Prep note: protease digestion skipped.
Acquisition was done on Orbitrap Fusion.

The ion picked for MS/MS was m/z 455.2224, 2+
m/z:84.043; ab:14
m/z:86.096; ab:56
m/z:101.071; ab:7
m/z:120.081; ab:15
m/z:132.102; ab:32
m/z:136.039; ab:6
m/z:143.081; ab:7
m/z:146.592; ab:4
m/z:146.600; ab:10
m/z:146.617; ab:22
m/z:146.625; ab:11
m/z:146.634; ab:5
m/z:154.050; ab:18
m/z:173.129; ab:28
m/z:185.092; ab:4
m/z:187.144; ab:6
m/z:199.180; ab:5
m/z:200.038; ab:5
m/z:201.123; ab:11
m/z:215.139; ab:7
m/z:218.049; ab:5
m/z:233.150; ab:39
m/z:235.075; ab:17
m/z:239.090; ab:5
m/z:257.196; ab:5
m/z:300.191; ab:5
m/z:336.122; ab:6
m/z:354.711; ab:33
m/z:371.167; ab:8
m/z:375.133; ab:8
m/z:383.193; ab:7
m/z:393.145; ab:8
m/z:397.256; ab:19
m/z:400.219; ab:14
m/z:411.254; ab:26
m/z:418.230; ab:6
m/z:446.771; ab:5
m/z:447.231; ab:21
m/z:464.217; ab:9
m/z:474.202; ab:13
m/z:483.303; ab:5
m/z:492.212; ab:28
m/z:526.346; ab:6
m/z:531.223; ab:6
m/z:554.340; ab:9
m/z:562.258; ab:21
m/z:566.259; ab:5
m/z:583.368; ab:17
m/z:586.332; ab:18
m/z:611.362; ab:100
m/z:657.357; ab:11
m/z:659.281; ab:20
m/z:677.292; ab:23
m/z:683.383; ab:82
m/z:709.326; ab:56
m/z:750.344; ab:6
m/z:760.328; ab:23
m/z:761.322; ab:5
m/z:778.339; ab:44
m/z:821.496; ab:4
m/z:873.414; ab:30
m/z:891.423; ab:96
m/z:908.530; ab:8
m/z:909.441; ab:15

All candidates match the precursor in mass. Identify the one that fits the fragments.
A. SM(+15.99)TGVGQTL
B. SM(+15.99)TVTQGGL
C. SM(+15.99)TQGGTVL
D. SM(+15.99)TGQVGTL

Answer: A

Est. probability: 0.99
Assignments: 86.096 (L/I immonium), 101.071 (Q immonium), 132.102 (y1), 215.139 (y2-H2O), 233.150 (y2), 235.075 (b2), 336.122 (b3), 375.133 (b4-H2O), 393.145 (b4), 400.219 (y4-H2O), 418.230 (y4), 464.217 (a5), 474.202 (b5-H2O), 492.212 (b5), 531.223 (b6-H2O), 657.357 (y7-H2O), 659.281 (b7-H2O), 677.292 (b7), 750.344 (a8), 760.328 (b8-H2O), 778.339 (b8)
Likely also present: ALRAAAGPLA [z=2] - 300.191 (y3), 483.303 (b5), 554.340 (b6), 611.362 (b7), 821.496 (b9)